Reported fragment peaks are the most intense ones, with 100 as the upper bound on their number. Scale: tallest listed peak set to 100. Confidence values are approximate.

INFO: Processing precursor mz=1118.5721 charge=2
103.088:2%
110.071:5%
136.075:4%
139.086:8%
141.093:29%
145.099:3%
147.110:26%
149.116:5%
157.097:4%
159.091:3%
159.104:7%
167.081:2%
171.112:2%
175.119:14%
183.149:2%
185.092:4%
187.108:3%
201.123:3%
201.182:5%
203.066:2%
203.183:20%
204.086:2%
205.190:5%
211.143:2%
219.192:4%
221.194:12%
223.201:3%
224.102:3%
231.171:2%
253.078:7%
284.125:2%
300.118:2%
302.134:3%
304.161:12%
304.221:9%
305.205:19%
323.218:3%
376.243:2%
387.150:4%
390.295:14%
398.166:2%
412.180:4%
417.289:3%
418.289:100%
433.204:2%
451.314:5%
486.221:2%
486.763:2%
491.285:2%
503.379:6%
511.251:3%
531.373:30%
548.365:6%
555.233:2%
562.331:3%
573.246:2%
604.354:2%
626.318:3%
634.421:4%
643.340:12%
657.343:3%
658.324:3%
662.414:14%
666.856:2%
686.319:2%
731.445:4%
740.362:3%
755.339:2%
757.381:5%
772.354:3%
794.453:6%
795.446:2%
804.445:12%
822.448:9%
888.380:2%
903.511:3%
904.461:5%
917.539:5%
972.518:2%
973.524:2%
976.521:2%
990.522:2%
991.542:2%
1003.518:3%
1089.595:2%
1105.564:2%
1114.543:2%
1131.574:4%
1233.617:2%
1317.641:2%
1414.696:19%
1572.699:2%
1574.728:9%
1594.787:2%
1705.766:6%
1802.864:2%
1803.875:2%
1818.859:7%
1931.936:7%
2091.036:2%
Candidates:
1. [+304.2054]-LLMC[+57.0215]PGEQVFNPIEER [99%]
Mods: an iTRAQ 8-plex tag on the N-terminus and carbamidomethylation on C4 | Monoisotopic mass: 2235.1335 Da | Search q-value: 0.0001 | Organism: Penaeus vannamei | Observed mass: 2235.130 Da | Termini: one end was not made by the enzyme
Ions assigned:
y1: 175.119
internal-PI-CO: 183.149
internal-PI: 211.143
internal-PGE: 284.125
y2: 304.161
a1: 390.295
internal-PGEQ: 412.180
b1: 418.289
y3: 433.204
a2: 503.379
internal-PGEQV: 511.251
b2: 531.373
y5-NH3: 626.318
a3: 634.421
y5: 643.340
b3: 662.414
y6-NH3: 740.362
y6: 757.381
a4: 794.453
b4-H2O: 804.445
b4: 822.448
y7: 904.461
b6: 976.521
y8: 1003.518
b7: 1105.564
y9-NH3: 1114.543
y9: 1131.574
b8: 1233.617
y11: 1317.641
y12: 1414.696
y13: 1574.728
y14: 1705.766
y15: 1818.859

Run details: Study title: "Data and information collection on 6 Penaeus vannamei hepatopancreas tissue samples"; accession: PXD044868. Taxonomy: Penaeus vannamei. The proteins were cleaved with trypsin. Instrument of acquisition: Q Exactive HF.